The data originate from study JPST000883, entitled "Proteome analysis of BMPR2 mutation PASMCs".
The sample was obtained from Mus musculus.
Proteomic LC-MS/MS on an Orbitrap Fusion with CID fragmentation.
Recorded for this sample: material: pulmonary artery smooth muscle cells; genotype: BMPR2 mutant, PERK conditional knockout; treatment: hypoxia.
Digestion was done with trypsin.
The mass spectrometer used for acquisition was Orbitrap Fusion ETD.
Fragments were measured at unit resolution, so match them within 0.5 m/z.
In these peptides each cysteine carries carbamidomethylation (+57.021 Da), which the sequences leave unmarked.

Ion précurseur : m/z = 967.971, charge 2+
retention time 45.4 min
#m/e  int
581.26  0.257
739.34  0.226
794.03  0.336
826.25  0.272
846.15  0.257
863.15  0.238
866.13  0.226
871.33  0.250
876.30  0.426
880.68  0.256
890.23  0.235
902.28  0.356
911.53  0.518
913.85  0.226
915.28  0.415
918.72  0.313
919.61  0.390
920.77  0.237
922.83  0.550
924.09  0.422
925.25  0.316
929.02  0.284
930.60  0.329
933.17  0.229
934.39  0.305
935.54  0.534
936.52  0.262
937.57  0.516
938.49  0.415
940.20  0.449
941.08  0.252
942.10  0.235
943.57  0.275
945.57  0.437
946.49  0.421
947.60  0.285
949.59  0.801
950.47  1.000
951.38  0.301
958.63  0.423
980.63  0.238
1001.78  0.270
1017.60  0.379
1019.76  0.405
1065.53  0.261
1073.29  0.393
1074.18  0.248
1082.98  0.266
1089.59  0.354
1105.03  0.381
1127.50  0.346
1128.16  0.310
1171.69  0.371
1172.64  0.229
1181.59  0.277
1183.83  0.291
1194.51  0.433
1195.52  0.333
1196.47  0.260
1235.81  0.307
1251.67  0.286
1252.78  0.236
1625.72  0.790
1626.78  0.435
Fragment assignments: [(581.26, "y5"), (826.25, "y13++"), (911.53, "y15++ +GL"), (739.34, "b7"), (902.28, "b8 +Y"), (1065.53, "b9 +Y"), (1194.51, "b10 +E"), (1625.72, "b14"), (958.63, "precursor-H2O++"), (1195.52, "b10 M+1"), (1626.78, "b14 M+1")]
Hits:
- LGLPSRDYYECTGIYK (0.90)
Molecular formula: C87H131N21O27S
Cleavages seen: 8 of 15
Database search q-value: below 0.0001
Organism: Mus musculus
Measured neutral mass: 1933.927 Da
Order not shown by the fragments: G2-L3, P4-D7, T12-I14, Y15-K16